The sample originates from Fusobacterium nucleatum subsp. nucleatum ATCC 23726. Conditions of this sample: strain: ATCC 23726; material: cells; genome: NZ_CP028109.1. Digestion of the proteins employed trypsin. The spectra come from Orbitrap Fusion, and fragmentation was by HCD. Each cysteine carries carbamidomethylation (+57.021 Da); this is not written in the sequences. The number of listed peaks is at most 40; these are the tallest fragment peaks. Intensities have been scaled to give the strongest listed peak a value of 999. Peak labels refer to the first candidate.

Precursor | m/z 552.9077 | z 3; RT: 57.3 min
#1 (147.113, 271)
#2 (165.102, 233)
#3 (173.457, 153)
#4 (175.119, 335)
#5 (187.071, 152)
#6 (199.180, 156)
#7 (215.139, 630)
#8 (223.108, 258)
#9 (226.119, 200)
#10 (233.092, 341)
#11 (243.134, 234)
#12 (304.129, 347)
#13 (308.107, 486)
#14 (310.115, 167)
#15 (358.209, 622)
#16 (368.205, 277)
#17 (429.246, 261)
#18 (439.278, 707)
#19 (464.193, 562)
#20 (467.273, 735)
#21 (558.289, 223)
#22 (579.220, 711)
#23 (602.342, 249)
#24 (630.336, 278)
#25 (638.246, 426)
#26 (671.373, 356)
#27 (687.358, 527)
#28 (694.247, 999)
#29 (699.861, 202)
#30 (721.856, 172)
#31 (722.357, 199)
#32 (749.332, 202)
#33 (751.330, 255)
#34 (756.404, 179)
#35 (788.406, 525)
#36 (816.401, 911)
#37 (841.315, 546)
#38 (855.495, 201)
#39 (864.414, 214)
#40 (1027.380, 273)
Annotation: 175.119 y1+ +R | 464.193 y3+ +CE | 579.220 y4+ +D | 694.247 y5+ +D | 841.315 y6+ +F | 1027.380 y8+ +GE | 368.205 b3+ +RPN | 467.273 b4+ +V | 630.336 b5+ +Y | 687.358 b6+ +G | 816.401 b7+ +E | 439.278 a4+ | 602.342 a5+ | 788.406 a7+ | 187.071 internal GE
Hits:
* RPNVYGEFDDCER (prob. 99%)
Modified residues: only the fixed ones
Chemical formula: C69H101N21O25S
Error: +0.9 ppm
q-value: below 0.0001
From protein: Glycogen synthase (glgA, Q8RF65)
Protein's organism: Fusobacterium nucleatum
Measured neutral mass: 1655.701 Da
Order taken from the database: R1-N3, C11-E12